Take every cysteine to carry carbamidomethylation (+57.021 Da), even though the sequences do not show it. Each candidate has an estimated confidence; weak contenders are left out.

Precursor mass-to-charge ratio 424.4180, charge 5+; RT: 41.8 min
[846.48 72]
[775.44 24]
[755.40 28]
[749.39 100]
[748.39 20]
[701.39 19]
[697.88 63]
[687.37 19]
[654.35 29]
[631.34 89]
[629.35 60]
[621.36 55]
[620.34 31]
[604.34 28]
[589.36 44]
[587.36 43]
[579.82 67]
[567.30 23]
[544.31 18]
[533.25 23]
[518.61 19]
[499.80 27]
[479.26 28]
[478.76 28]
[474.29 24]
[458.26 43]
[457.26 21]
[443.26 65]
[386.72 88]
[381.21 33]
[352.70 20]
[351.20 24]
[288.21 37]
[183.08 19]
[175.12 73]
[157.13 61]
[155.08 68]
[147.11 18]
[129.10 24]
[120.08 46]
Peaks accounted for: 175.12 (y1+), 458.26 (y3+), 386.72 (y6++), 443.26 (y7++), 499.80 (y8++), 579.82 (y9++), 629.35 (y10++), 697.88 (y11++), 654.35 (y5-NH3+), 755.40 (y6-NH3+), 183.08 (b2-H2O+)
First choice: EASNQGHHVCILTGRPWR
ID confidence: very likely
Error: +9.4 ppm
Matched intensity: 35%
Observed mass: 2117.054 Da
Residues whose order the peaks leave open: E1-H7, T13-R15, P16-W17

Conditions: Protease: trypsin. Spectra from Orbitrap Fusion Lumos, fragmentation method HCD.